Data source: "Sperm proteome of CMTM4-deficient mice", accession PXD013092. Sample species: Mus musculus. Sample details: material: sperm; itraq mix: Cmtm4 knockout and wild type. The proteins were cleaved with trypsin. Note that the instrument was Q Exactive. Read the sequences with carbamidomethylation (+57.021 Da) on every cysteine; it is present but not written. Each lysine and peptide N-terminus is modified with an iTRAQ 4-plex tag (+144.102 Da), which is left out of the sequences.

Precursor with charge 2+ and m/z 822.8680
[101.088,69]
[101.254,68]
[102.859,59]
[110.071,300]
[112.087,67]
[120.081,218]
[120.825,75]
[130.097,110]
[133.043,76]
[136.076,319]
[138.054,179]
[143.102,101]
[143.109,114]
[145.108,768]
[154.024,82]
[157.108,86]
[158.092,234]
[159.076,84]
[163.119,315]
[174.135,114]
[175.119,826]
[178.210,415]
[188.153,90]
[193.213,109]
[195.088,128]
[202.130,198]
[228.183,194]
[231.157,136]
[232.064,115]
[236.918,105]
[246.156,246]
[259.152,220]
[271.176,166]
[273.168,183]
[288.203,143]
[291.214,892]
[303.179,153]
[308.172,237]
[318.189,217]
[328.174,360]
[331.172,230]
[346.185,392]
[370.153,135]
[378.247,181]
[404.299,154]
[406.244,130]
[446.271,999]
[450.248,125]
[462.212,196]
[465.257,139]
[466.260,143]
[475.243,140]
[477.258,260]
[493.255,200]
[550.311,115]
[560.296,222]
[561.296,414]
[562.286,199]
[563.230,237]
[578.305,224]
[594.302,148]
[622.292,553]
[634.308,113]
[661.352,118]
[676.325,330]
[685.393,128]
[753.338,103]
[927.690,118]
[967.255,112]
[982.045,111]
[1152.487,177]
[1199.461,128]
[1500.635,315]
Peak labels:
175.119 → y1 +R
288.203 → y2 +I
446.271 → y4 +SA
561.296 → y5 +D
676.325 → y6 +D
1152.487 → y10
202.130 → b1 +G
259.152 → b2 +G
346.185 → b3 +S
493.255 → b4 +F
622.292 → b5 +E
753.338 → b6 +M
1199.461 → b10
157.108 → y1-H2O
158.092 → y1-NH3
271.176 → y2-NH3
328.174 → b3-H2O
475.243 → b4-H2O
174.135 → a1
231.157 → a2
318.189 → a3
465.257 → a4
594.302 → a5
112.087 → immonium R-NH3
120.081 → immonium F
145.108 → cleaved tag
Rank 1: GGSFEMTDDDSAIR
Chance of being right: 99%
Mods: only the fixed ones
Elemental formula: C64[13C]3H105N18[15N]O27S
Calculated mass: 1643.7219 Da
Mass error: -0.3 ppm
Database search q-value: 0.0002
Measured neutral mass: 1643.721 Da